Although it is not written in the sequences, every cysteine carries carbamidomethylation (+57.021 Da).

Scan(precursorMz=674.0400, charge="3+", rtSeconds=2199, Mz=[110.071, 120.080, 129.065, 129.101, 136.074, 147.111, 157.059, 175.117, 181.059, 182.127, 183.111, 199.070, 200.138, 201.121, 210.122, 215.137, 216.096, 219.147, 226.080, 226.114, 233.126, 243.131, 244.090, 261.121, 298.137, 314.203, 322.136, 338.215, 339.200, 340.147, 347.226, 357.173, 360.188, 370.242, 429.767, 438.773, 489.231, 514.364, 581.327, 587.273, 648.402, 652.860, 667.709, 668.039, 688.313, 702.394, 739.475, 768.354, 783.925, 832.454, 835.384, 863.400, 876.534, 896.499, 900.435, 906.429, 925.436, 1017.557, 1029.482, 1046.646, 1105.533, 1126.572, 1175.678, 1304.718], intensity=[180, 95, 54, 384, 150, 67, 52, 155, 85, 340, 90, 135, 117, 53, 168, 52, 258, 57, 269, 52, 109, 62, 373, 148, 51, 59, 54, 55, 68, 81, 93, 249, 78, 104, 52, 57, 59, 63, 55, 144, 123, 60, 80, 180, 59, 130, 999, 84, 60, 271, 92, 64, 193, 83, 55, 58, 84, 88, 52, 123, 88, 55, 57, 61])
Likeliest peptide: QVKPYVEEGLHPQIIIR at M+1
Confidence in the match: favoured
Other contenders: Q[Deamidated]VKPYVEEGLHPQIIIR, outside chance
A deamidated peptide is hard to tell from a heavier isotope of the unmodified one.
From protein: T-complex protein 1 subunit eta (CCT7, Q99832) | Neutral mass: 2019.098 Da (M+1 peak)
Explained peaks (first sequence):
y6 739.48
y14^2 832.45
y7 876.53
H immonium 110.07
prec-17^3 668.04
b2-18 210.12
y1 175.12
Y immonium 136.07
internal PY 261.12
y12^2 702.39
y9 1046.65
a2 200.14
internal PY-28 233.13
y6^2 370.24
y15^2 896.50
prec-18^3 667.71
internal PYV 360.19
b3-17 339.20
y4 514.36
y11 1304.72
y11^2 652.86
y13^2 783.93
internal PYVE 489.23
y7^2 438.77
y10 1175.68
b10-17 1126.57
b3-18 338.22
internal PQ 226.11

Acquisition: The sample derives from Homo sapiens. Digestion of the proteins employed trypsin. Acquired with HCD fragmentation.